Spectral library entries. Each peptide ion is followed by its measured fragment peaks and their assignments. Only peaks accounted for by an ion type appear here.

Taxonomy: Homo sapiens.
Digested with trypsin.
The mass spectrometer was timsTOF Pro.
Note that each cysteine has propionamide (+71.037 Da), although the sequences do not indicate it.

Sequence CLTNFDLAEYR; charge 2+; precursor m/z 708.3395
260.1433 / 23 (a2), 288.1362 / 6 (b2)
338.1835 / 25 (y2), 389.1840 / 28 (b3)
467.2249 / 18 (y3), 485.2202 / 5 (b4-H2O)
503.2280 / 7 (b4), 538.2629 / 31 (y4)
633.2699 / 5 (b5-NH3), 634.3192 / 5 (y5-NH3)
650.2885 / 15 (b5), 651.3452 / 27 (y5)
699.3314 / 20 (p-H2O++), 699.8273 / 20 (p-NH3++)
766.3707 / 60 (y6), 913.4429 / 35 (y7)
1027.4849 / 38 (y8), 1111.5127 / 6 (y9-NH3)
1128.5287 / 100 (y9), 1241.6071 / 4 (y10)
1242.6199 / 5 (y10 13C)
ID confidence: 99%